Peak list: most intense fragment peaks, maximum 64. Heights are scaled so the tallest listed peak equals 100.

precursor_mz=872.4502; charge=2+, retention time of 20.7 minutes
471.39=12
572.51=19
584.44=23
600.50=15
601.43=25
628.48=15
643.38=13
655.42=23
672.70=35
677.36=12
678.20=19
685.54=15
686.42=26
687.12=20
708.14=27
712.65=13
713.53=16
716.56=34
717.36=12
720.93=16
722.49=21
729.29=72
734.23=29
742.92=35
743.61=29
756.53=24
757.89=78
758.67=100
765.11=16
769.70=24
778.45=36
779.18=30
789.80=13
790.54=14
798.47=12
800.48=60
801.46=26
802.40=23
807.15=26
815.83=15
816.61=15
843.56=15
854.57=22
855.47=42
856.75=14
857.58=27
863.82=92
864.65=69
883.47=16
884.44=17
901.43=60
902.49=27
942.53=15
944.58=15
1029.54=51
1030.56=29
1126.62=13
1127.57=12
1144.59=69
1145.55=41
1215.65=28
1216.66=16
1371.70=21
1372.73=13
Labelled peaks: 572.51 y12++, 600.50 y7+, 601.43 b5+, 729.29 b6+, 742.92 b14++, 757.89 y15++, 778.45 b15++, 800.48 b7+, 801.46 b7+ isotope, 843.56 y9+, 863.82 precursor-H2O++, 883.47 b8-H2O+, 884.44 b8-NH3+, 901.43 b8+, 902.49 b8+ isotope, 944.58 y10+, 1029.54 b9+, 1030.56 b9+ isotope, 1126.62 y12-NH3+ or b10-H2O+, 1144.59 b10+, 1145.55 b10+ isotope, 1215.65 b11+, 1216.66 b11+ isotope, 1371.70 b13+, 1372.73 b13+ isotope
Candidates:
* NDSQRQATKDAGVIAGL (99%)
Modified residues: none; Elemental formula: C71H122N24O27; Monoisotopic mass: 1742.8911 Da; Mass error: -3.0 ppm; Matched intensity: 49%; Bond coverage: 11 of 16

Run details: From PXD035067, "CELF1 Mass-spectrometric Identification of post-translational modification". Organism of origin: Homo sapiens. Sample conditions: strain: MCF-10A; material: cells, GFP-CELF1 immunoprecipitate gel band; genotype: overexpression of GFP-tagged wild-type CELF1; extract: chymotrypsin digest. Proteins were cut into peptides with chymotrypsin. Acquisition details: instrument Orbitrap Fusion Lumos, fragmentation CID. Fragment m/z values are accurate only to about 0.5.